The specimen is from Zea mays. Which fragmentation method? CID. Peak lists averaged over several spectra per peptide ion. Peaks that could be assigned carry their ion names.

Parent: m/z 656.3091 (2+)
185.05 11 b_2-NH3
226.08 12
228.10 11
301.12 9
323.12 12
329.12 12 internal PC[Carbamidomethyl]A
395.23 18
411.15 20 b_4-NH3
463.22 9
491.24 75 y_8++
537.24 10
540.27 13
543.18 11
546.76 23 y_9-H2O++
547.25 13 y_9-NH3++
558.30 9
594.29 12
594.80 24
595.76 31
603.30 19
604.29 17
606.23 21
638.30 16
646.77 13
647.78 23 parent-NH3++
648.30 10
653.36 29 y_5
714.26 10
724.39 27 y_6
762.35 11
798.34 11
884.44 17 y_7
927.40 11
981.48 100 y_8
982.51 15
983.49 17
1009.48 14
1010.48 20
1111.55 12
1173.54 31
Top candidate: SNEPC[Carbamidomethyl]AHDILR
Certainty: good
Modifications: carbamidomethylation on C5
Cleavages seen: 4 of 10
Order not fixed by the main ion series: S1-E3, H7-R11